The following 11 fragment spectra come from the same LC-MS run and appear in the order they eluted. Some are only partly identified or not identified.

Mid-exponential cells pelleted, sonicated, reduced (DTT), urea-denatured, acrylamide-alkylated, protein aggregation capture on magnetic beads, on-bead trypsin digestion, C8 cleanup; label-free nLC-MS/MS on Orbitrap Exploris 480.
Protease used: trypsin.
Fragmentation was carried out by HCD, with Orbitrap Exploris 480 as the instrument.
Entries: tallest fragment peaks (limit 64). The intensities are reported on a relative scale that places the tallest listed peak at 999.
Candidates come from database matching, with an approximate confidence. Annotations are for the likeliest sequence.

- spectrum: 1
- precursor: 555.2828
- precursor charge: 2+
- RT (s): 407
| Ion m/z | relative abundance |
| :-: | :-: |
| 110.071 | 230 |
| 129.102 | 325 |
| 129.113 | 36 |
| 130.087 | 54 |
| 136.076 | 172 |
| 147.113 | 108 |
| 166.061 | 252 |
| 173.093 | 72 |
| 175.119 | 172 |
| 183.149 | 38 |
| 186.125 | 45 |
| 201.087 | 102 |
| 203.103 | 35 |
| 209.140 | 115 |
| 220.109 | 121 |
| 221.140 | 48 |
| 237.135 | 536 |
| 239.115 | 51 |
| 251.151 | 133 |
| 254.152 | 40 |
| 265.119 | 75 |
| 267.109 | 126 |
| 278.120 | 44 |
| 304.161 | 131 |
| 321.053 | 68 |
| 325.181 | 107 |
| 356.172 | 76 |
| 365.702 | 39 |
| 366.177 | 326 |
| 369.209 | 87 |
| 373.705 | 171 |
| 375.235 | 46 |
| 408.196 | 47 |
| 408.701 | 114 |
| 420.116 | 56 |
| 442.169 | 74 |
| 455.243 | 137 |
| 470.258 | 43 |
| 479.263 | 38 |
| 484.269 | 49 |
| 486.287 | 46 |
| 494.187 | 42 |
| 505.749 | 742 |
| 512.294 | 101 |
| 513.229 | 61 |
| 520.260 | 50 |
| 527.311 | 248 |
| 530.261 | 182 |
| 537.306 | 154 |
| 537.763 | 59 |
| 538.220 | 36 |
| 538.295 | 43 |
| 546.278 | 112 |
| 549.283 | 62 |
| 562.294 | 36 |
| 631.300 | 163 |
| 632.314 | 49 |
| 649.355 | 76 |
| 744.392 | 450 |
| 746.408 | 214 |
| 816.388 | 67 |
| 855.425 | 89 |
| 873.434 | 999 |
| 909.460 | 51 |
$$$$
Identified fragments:
imm(H)	110.07
imm(R)	129.11
y1	175.12
a2	209.14
b2	237.14
int(HE-CO)	239.12
int(HE)	267.11
y2	304.16
b3	366.18
b4	479.26
y8(2+)	505.75
y4-NH3	513.23
y4	530.26
parent-H2O(2+)	546.28
b5-H2O	562.29
y5	631.30
y6	744.39
y7-H2O	855.43
y7	873.43
Peptide matches:
#1 VHELTPEER (prob. 98%)
Molecular formula: C47H76N14O17
Calculated monoisotopic mass: 1108.5513 Da
Precursor error: -0.2 ppm
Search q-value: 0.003

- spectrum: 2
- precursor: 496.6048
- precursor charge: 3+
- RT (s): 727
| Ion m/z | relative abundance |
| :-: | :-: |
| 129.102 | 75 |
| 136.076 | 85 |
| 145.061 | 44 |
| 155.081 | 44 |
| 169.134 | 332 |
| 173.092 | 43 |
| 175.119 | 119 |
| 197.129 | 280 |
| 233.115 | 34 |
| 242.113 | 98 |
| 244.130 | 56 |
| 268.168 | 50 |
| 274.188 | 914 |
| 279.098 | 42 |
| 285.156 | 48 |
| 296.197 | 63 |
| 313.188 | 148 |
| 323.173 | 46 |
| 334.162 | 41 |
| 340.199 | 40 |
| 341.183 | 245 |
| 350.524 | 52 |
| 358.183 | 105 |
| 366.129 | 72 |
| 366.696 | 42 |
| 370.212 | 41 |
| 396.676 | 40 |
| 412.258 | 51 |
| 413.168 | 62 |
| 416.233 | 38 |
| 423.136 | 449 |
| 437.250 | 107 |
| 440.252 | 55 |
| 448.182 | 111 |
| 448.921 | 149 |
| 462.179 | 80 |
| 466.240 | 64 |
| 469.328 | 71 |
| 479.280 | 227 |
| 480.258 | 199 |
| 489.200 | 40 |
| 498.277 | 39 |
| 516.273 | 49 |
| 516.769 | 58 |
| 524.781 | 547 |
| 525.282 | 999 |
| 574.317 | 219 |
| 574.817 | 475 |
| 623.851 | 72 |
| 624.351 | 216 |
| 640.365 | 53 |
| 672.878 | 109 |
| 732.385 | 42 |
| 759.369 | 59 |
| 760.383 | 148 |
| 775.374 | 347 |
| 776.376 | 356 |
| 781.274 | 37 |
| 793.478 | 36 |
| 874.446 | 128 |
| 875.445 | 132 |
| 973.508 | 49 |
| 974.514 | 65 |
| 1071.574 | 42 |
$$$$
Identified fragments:
b2	145.06
y1	175.12
b3	242.11
y2	274.19
int(PVV)	296.20
a4	313.19
b4-H2O	323.17
b4	341.18
y6(2+)	370.21
a5	412.26
y11(3+)	416.23
b5	440.25
int(PPDR)	466.24
y9-NH3(2+)	516.27
y9(2+)	524.78
y10(2+)	574.32
y11(2+)	623.85
Peptide matches:
#1 SGPVVPPDRPPDVR (prob. 90%)
Molecular formula: C65H106N20O20
Calculated monoisotopic mass: 1486.7892 Da
Precursor error: +2.2 ppm
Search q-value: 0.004

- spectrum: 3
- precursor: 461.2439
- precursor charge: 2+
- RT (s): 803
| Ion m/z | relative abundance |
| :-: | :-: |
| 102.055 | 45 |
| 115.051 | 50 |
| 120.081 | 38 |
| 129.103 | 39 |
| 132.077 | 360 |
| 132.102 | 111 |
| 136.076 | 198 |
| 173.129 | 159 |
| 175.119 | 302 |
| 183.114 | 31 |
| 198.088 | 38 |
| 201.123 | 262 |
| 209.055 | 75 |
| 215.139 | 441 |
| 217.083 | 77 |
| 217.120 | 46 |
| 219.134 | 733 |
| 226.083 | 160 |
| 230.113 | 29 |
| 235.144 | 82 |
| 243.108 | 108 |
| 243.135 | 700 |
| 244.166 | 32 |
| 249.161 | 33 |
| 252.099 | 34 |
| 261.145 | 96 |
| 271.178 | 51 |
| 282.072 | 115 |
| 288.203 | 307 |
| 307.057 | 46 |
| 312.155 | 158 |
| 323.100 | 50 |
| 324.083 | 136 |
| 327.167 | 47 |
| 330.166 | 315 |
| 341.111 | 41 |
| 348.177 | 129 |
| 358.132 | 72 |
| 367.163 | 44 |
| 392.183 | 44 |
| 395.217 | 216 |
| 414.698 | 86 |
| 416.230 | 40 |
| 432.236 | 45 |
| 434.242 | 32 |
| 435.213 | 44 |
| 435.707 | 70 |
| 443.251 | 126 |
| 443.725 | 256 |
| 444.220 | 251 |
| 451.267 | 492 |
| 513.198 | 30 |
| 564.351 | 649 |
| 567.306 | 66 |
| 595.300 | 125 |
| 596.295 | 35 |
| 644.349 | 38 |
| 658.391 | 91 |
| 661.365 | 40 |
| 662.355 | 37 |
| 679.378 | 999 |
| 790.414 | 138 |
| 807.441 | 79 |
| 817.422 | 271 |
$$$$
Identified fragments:
imm(Y)	136.08
y1	175.12
b2-NH3	226.08
b2	243.11
y2-NH3	271.18
y2	288.20
b3-NH3	341.11
int(DLY)	392.18
y6-H2O(2+)	395.22
y3-NH3	434.24
y3	451.27
y4	564.35
y5-H2O	661.37
y5-NH3	662.36
y5	679.38
y6-NH3	790.41
y6	807.44
Peptide matches:
#1 NQDLYLR (prob. 98%)
Molecular formula: C40H64N12O13
Calculated monoisotopic mass: 920.4716 Da
Precursor error: +1.8 ppm
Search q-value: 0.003

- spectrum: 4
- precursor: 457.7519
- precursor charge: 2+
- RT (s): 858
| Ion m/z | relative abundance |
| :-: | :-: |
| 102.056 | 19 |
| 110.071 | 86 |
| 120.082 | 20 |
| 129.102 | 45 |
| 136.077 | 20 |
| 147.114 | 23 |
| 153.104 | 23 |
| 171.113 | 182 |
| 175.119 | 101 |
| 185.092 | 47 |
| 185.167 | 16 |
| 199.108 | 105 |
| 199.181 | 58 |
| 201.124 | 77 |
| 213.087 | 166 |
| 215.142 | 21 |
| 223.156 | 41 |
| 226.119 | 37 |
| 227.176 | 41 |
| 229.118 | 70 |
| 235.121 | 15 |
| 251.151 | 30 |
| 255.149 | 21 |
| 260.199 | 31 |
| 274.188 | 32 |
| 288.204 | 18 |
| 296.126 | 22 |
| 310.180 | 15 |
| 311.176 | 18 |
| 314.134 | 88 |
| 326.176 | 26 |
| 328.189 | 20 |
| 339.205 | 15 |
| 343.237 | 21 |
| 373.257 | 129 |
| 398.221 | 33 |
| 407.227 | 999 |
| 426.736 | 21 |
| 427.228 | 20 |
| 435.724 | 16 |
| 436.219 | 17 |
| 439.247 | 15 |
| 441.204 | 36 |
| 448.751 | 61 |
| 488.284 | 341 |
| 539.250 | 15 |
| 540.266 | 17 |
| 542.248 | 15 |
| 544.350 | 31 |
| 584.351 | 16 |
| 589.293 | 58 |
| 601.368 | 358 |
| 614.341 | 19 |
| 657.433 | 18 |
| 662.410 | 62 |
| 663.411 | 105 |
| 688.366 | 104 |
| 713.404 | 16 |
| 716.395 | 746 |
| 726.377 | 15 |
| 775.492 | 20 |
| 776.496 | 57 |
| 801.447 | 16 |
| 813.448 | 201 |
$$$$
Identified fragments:
a2	171.11
y1	175.12
int(PD-CO)	185.09
b2	199.11
int(DI-CO)	201.12
int(PD)	213.09
int(DI)	229.12
y2	274.19
b3-H2O	296.13
b3	314.13
int(IDV)	328.19
y3	373.26
y7-H2O(2+)	398.22
y7(2+)	407.23
parent-H2O(2+)	448.75
y4	488.28
int(PDIDV)	540.27
b5	542.25
y5	601.37
y6	716.40
y7	813.45
Peptide matches:
#1 TPDIDVVR (prob. 98%)
Molecular formula: C39H67N11O14
Calculated monoisotopic mass: 913.4869 Da
Precursor error: +2.6 ppm
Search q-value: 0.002

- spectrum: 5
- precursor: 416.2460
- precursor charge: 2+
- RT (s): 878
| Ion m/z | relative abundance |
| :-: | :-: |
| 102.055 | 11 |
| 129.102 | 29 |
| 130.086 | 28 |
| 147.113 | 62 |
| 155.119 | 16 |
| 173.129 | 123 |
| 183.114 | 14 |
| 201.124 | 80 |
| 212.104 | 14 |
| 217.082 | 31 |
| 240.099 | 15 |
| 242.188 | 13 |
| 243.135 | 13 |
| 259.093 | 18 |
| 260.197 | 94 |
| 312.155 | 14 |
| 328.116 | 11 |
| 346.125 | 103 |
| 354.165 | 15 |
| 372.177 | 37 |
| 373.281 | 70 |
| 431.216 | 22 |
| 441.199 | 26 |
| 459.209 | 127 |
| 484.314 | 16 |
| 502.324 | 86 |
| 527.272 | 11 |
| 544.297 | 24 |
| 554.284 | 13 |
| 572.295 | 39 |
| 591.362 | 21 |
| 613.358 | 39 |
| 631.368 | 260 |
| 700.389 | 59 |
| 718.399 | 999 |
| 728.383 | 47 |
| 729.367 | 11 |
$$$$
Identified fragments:
imm(E)	102.06
y1-H2O	129.10
y1-NH3	130.09
y1	147.11
a2	173.13
b2-H2O	183.11
b2	201.12
int(SE)	217.08
y2-H2O	242.19
int(EL)	243.14
int(EE)	259.09
y2	260.20
b3-H2O	312.16
int(SEE-H2O)	328.12
int(SEE)	346.13
int(EEL-H2O)	354.17
int(EEL)	372.18
y3	373.28
a4	431.22
b4-H2O	441.20
b4	459.21
y4-H2O	484.31
y4	502.32
a5	544.30
b5-H2O	554.28
b5	572.30
y5-H2O	613.36
y5	631.37
y6-H2O	700.39
y6	718.40
Peptide matches:
#1 LSEELLK (prob. 98%)
Molecular formula: C37H66N8O13
Calculated monoisotopic mass: 830.4749 Da
Precursor error: +3.0 ppm
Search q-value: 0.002

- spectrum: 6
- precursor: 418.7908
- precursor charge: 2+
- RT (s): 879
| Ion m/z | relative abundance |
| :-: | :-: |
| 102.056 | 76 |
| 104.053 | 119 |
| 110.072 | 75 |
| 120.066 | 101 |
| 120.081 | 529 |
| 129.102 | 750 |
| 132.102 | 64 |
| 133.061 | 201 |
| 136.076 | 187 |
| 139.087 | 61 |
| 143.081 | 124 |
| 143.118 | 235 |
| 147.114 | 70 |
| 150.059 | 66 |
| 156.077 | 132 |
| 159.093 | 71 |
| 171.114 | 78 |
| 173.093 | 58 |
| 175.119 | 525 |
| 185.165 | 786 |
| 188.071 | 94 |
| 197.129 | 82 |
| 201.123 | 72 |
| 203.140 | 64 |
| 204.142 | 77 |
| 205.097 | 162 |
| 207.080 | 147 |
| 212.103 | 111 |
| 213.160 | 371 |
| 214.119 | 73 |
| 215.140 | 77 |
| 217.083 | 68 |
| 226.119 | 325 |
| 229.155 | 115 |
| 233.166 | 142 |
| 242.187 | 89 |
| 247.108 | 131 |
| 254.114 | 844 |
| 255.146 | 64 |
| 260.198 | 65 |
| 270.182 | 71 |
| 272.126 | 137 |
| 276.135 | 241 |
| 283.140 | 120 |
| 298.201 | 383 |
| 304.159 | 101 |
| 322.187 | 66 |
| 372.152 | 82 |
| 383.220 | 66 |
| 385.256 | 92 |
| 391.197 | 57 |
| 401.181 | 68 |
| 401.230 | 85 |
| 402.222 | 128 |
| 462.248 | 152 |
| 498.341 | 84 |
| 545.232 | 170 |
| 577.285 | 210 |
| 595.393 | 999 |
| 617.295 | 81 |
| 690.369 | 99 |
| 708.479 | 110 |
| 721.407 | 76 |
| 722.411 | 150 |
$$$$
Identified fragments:
y1	175.12
b2	242.19
y2-NH3	255.15
y5(2+)	298.20
y3	385.26
y4	498.34
y5	595.39
y6	708.48
Peptide matches:
#1 KLPLLPR (prob. 85%)
Molecular formula: C40H73N11O8
Calculated monoisotopic mass: 835.5644 Da
Precursor error: +3.2 ppm
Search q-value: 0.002

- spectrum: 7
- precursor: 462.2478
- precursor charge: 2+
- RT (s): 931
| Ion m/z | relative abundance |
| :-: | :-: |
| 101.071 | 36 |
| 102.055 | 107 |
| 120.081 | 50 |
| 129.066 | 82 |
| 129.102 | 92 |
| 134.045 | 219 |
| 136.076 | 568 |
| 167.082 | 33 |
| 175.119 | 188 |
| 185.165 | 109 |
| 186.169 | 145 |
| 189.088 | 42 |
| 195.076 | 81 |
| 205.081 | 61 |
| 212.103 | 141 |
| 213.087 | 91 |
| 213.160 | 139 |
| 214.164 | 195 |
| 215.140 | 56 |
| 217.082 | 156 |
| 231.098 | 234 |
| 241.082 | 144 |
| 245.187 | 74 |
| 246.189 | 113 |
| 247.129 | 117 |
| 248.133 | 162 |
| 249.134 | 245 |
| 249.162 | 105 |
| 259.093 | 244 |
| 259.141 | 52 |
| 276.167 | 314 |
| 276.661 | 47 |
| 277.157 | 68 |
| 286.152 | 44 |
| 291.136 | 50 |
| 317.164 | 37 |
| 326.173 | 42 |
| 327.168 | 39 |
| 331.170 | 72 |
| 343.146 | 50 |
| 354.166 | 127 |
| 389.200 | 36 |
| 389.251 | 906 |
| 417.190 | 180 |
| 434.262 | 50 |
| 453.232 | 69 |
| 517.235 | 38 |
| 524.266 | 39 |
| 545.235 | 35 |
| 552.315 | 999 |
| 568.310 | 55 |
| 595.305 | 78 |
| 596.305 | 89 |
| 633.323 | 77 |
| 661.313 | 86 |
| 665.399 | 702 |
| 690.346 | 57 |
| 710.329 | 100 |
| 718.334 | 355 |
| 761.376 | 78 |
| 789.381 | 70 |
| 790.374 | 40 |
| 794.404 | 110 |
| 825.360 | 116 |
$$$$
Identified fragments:
a1	102.06
imm(Y)	136.08
y1	175.12
int(LT)	215.14
a2	231.10
b2-H2O	241.08
int(LY-CO)	249.16
b2	259.09
y2-NH3	259.14
y2	276.17
y4(2+)	276.66
int(LY)	277.16
b3-H2O	354.17
y3	389.25
b4-H2O	517.24
y4	552.32
y5	665.40
Peptide matches:
#1 EELYLTR (prob. 90%)
Molecular formula: C41H66N10O14
Calculated monoisotopic mass: 922.4760 Da
Precursor error: +5.5 ppm
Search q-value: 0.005

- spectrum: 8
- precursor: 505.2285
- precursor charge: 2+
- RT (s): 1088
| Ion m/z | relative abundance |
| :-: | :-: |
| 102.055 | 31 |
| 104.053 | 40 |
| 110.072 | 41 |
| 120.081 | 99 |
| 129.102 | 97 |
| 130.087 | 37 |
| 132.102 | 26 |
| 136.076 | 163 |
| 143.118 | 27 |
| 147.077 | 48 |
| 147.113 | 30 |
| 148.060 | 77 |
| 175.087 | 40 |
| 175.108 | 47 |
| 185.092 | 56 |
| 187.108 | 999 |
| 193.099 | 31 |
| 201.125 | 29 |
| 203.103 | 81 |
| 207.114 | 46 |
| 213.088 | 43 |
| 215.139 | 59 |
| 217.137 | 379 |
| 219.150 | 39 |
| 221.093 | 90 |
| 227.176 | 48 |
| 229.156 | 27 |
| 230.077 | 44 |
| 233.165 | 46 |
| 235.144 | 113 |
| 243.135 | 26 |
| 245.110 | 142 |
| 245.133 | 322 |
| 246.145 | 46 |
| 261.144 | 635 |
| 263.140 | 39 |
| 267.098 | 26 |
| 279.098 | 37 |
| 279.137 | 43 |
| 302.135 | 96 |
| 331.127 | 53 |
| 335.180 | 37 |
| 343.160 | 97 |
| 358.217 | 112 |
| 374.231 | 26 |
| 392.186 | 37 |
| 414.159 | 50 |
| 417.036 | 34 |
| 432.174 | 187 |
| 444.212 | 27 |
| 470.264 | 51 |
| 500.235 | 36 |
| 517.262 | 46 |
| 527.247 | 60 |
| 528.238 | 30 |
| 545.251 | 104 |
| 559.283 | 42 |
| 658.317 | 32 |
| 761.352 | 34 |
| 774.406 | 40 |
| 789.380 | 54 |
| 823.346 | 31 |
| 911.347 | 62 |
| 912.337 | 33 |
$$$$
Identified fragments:
imm(Y)	136.08
a2	175.11
b2-H2O	185.09
y2	187.11
b2	203.10
y3	302.14
int(TND)	331.13
int(NDL)	343.16
b4-H2O	414.16
b4	432.17
int(TNDL)	444.21
a5	517.26
b5-H2O	527.25
b5	545.25
b7	823.35
Peptide matches:
#1 TTNDLYDPA (prob. 75%)

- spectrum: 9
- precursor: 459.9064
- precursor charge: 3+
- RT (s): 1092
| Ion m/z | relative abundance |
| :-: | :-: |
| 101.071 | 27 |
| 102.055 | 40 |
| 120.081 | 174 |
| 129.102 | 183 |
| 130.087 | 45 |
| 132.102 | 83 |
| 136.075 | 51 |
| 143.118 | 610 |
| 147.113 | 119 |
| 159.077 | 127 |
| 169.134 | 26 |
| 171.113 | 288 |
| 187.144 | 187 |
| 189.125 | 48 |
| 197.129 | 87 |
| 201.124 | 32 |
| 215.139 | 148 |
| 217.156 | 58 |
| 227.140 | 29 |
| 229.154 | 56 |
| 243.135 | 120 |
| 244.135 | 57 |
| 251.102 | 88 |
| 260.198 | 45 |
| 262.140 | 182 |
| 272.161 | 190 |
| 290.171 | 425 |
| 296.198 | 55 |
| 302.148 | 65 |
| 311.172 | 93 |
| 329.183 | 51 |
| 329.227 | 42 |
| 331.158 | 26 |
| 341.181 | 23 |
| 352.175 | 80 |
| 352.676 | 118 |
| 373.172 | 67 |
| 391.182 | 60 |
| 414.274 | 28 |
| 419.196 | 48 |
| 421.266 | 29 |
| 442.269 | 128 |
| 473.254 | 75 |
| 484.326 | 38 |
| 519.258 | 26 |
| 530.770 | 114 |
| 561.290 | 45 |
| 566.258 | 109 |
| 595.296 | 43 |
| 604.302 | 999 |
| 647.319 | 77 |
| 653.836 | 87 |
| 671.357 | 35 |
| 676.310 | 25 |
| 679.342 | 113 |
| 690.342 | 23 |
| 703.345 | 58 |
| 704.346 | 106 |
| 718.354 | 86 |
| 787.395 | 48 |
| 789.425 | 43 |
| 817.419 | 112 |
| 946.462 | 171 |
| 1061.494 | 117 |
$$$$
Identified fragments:
imm(E)	102.06
imm(F)	120.08
y1-H2O	129.10
y1-NH3	130.09
a2	143.12
y1	147.11
b2	171.11
y2	262.14
y3-H2O	373.17
y3	391.18
y8(2+)	473.25
y9(2+)	530.77
y5	561.29
y10-H2O(2+)	595.30
y10(2+)	604.30
y11(2+)	653.84
y6	676.31
a7	789.43
b7	817.42
Peptide matches:
#1 AVFDRIDAVEDK (prob. 99%)
Molecular formula: C60H96N16O21
Calculated monoisotopic mass: 1376.6936 Da
Precursor error: +2.7 ppm
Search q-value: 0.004

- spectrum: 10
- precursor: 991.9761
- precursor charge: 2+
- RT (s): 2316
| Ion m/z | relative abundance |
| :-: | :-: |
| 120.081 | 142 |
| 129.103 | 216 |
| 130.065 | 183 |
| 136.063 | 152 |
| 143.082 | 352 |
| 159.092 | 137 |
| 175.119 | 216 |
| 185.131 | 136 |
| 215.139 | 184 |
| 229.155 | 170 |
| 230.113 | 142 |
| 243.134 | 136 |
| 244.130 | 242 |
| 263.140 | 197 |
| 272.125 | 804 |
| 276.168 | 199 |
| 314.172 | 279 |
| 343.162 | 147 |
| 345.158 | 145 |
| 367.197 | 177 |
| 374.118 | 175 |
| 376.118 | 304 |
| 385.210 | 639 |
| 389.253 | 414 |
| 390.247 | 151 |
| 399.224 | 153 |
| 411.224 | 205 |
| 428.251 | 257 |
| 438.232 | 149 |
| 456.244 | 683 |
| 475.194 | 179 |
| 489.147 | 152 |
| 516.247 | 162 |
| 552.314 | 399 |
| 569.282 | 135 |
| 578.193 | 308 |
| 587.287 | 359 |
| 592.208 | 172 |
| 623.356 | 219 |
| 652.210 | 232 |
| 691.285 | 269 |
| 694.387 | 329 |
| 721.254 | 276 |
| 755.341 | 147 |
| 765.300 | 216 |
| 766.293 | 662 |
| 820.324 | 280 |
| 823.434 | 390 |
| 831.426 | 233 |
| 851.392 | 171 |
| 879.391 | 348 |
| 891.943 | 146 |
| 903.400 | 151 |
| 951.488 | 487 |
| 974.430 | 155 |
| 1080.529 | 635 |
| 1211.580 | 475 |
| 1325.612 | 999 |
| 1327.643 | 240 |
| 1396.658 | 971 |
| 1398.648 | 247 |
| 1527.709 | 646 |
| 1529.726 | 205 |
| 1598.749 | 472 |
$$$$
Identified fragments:
b2	143.08
y1	175.12
int(LA)	185.13
int(LT)	215.14
int(EL)	243.13
a3	244.13
b3	272.13
y2	276.17
int(AEL)	314.17
b4-H2O	367.20
b4	385.21
y3	389.25
a5	428.25
b5-H2O	438.23
b5	456.24
y4	552.31
b6-H2O	569.28
b6	587.29
y5	623.36
y6	694.39
b8-NH3	755.34
y7	823.43
b9	903.40
y8	951.49
y9	1080.53
y10	1211.58
y11	1325.61
y12	1396.66
y13	1527.71
y14	1598.75
Peptide matches:
#1 AAELAMANMEQEAAYLTR (prob. 99%)
Molecular formula: C83H135N23O29S2
Calculated monoisotopic mass: 1981.9237 Da
Precursor error: +7.0 ppm
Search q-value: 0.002

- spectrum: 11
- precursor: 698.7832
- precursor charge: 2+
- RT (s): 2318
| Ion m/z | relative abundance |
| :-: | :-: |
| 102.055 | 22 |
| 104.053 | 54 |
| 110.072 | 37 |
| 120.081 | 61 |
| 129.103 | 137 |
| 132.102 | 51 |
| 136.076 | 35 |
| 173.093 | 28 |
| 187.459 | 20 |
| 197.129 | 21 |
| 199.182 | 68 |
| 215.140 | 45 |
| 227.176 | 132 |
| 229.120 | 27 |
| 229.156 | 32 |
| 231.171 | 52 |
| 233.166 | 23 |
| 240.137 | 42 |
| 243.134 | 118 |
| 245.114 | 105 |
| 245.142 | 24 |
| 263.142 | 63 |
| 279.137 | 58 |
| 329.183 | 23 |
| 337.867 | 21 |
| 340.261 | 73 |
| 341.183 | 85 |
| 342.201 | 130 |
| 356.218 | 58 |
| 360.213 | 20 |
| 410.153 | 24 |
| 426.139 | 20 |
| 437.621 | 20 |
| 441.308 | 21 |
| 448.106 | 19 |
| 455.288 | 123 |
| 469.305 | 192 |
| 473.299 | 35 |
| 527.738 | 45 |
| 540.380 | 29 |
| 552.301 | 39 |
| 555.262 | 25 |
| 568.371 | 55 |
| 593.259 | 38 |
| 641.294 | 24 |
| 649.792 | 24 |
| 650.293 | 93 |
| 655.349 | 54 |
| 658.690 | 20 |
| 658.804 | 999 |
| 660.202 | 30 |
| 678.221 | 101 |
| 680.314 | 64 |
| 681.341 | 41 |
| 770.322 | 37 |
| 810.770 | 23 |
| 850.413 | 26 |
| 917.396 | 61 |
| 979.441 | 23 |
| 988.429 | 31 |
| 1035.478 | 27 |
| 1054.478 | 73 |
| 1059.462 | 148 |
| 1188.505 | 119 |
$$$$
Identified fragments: nothing assigned
Peptide matches: no reliable match